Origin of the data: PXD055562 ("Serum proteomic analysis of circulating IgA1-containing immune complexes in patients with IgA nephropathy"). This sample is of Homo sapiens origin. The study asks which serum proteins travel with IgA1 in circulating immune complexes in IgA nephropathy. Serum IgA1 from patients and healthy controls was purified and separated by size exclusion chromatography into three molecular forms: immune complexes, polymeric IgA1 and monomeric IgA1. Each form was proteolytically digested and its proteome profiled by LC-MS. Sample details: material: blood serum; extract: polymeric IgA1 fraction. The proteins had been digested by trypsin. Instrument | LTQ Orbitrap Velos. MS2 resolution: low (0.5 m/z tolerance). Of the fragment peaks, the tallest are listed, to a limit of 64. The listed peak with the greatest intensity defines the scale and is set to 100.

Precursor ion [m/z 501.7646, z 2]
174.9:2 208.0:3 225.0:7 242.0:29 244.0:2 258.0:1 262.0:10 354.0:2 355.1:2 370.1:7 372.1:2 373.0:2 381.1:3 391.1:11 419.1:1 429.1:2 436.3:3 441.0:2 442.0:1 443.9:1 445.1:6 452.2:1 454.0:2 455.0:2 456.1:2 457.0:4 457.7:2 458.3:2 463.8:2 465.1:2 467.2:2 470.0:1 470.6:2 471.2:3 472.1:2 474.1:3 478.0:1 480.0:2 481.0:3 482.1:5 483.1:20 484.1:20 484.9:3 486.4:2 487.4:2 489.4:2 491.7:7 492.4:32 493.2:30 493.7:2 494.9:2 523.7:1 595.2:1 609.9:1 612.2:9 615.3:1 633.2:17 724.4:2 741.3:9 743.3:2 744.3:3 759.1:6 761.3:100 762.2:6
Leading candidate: QLLQEESR [85%]
Modifications: none | Calculated mass: 1001.5142 Da | Precursor mass error: +0.5 ppm | Protein's organism: Homo sapiens | Measured neutral mass: 1001.515 Da | Cleavage: one end was not made by the enzyme
Fragment assignments: 761.3 y6, 492.4 parent-18^2, 242.0 b2, 483.1 b4, 391.1 y3, 262.0 y2, 612.2 b5, 741.3 b6, 225.0 b2-17, 762.2 y6 isotope, 381.1 y6^2, 744.3 y6-17